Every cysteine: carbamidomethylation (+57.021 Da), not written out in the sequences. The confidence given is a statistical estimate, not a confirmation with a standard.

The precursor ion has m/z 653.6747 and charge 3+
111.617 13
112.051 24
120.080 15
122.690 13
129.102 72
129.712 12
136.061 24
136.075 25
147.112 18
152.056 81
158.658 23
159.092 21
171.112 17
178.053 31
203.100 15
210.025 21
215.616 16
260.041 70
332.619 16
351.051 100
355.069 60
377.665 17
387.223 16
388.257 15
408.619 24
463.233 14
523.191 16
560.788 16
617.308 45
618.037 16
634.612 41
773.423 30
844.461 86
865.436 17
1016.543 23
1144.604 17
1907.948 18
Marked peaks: 129.102 is y1-H2O, 147.112 is y1, 159.092 is W immonium, 387.223 is y6++, 388.257 is y3, 463.233 is b8-H2O++, 617.308 is b5, 773.423 is y6, 844.461 is y7, 1016.543 is y9, 1144.604 is y10
Match: M[+15.9949]KNINPTQTAAWQALQK
Match confidence: 90%
Alternatives: none
Molecular formula: C85H139N25O26S
Monoisotopic mass: 1958.0044 Da
Explained intensity: 32%
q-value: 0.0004
Protein: Glucose-6-phosphate isomerase (pgi, P0A6T2)
Protein's organism: Escherichia coli
Observed mass: 1958.002 Da

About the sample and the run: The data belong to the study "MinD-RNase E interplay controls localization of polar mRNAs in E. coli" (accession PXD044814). Sample origin: Escherichia coli. Experimental condition: strain: chi1488 (minicell-producing); material: minicells (cell poles); extract: anti-GFP pull-down of MS2-GFP-bound RNA, on-bead tryptic digest. The digestion used trypsin. The instrument used was Q Exactive Plus. The peak lists were processed by MaxQuant, which moves fragments of known charge to their 1+ m/z.